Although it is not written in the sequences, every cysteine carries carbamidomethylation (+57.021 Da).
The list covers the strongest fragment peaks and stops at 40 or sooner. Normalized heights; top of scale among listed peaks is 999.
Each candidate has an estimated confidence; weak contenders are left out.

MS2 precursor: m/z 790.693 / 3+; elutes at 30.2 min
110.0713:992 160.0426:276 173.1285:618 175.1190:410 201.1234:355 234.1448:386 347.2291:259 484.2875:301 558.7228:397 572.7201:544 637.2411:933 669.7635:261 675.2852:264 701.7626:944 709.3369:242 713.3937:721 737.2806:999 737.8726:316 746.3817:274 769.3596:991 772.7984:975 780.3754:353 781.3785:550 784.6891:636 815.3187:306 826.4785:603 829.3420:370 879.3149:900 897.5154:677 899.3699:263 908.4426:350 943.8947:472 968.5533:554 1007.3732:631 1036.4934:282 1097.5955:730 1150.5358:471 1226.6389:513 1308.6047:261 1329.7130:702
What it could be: {"M[+15.9949]EESRDDQHEEAALSAAHLSK": "high, 99%"}
Modified residues: oxidation on M1 | Molecular formula: C95H152N30O39S | Matched intensity: 77% | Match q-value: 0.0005 | Source protein: Mitotic chromosome and X-chromosome-associated protein mix-1 (mix-1, Q09591) | Protein's organism: Caenorhabditis elegans | Observed mass: 2369.057 Da | Order taken from the database: M1-D7, S15-A17, S20-K21
What each peak is: y_2 +SK at 234.14 | y_3 +L at 347.23 | y_4 +H at 484.29 | y_7 +SAA at 713.39 | y_8 +L at 826.48 | y_9 +A at 897.52 | y_10 +A at 968.55 | y_11 +E at 1097.60 | y_12 +E at 1226.64 | y_14^2+ +QH at 746.38 | b_7 at 879.31 | b_8 +Q at 1007.37 | b_9^2+ +H at 572.72 | b_10^2+ +E at 637.24 | b_11^2+ +E at 701.76 | b_12^2+ +A at 737.28 | b_13^2+ +A at 772.80 | b_14^2+ +L at 829.34 | b_17^2+ +SAA at 943.89 | y_14-NH3^2+ at 737.87 | b_7-CH4SO at 815.32 | b_16-H2O^2+ at 899.37 | p-CH4SO^3+ at 769.36 | p-H2O^3+ at 784.69 | internal-LS-CO at 173.13 | internal-LS at 201.12 | Imm-H at 110.07

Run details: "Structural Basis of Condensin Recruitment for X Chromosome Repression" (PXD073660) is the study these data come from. Species sampled: Caenorhabditis elegans. The study asks how the C. elegans dosage compensation condensin IDC is recruited to the X chromosomes and identifies SDC-3 as an adaptor binding the DPY-27 elbow. Purified recombinant condensin IDC subcomplexes and SDC-3 fragments were cross-linked with BS3 and analysed by cross-linking mass spectrometry to support cryo-EM structural modelling. Sample details: treatment: BS3 cross-linking; dose: 0.5 mM BS3; extract: in-gel trypsin digest of cross-linked bands. Digestion protease: trypsin. Analysis was carried out on Orbitrap Ascend.